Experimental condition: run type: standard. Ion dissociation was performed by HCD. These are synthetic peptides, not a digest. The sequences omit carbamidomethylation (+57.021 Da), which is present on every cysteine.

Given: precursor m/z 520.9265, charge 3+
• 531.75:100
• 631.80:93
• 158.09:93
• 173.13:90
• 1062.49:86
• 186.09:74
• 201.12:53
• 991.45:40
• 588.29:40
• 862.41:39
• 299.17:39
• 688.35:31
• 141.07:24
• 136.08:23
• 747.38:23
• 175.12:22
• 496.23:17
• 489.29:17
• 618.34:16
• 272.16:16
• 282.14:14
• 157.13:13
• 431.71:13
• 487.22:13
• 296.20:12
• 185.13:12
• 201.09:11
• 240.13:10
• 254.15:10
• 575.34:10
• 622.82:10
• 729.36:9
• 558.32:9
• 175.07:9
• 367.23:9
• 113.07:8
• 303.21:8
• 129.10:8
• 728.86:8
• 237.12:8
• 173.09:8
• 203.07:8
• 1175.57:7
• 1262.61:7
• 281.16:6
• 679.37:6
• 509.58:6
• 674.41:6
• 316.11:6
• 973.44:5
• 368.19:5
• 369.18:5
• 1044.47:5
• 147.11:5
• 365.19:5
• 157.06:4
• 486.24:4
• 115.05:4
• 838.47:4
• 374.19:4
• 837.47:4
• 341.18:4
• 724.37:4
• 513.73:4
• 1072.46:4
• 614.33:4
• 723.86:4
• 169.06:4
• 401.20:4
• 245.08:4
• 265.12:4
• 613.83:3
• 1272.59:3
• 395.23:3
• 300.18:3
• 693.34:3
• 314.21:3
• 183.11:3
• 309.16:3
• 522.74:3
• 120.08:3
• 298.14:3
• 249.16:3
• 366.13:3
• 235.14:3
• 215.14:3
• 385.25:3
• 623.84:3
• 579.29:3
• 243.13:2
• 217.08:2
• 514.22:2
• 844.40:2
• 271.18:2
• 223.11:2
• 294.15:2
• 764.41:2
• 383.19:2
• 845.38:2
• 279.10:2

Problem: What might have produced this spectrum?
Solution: NAISIAEDEEWKR, almost certain

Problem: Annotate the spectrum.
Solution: 157.13 is internal AI-CO | 158.09 is a(2) | 169.06 is b(2)-NH3 | 173.13 is internal IS-CO | 175.12 is y(1) | 183.11 is internal IS-H2O | 185.13 is internal AI | 186.09 is b(2) | 201.12 is internal IS | 217.08 is internal ED-CO | 245.08 is internal ED | 254.15 is internal AIS-H2O | 271.18 is a(3) | 272.16 is internal AIS | 281.16 is b(3)-H2O | 282.14 is b(3)-NH3 | 296.20 is internal ISI-H2O | 299.17 is b(3) | 303.21 is y(2) | 314.21 is internal ISI | 316.11 is internal AED | 365.19 is y(5)-H2O²⁺ | 368.19 is b(4)-H2O | 369.18 is b(4)-NH3 | 374.19 is y(5)²⁺ | 385.25 is internal AISI | 401.20 is internal SIAE | 431.71 is y(6)²⁺ | 487.22 is y(7)-H2O²⁺ | 489.29 is y(3) | 496.23 is y(7)²⁺ | 522.74 is y(8)-H2O²⁺ | 531.75 is y(8)²⁺ | 579.29 is y(9)-H2O²⁺ | 588.29 is y(9)²⁺ | 618.34 is y(4) | 631.80 is y(10)²⁺ | 688.35 is y(11)²⁺ | 723.86 is y(12)²⁺ | 724.37 is y(12)²⁺ isotope | 747.38 is y(5) | 844.40 is y(6)-H2O | 845.38 is y(6)-NH3 | 862.41 is y(6) | 973.44 is y(7)-H2O | 991.45 is y(7) | 1044.47 is y(8)-H2O | 1062.49 is y(8) | 1175.57 is y(9) | 1262.61 is y(10)

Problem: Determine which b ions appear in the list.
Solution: b2 and b3.

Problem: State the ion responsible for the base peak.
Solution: The signal at m/z 531.75 corresponds to y(8)²⁺, namely the last 8 residues (AEDEEWKR), charge 2+.

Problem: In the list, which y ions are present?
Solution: y1, y2, y3, y4, y5, y6, y7, y8, y9, y10, y11 and y12.

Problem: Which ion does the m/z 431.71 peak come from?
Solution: The ion y(6)²⁺ accounts for m/z 431.71: the last 6 residues (DEEWKR), charge 2+.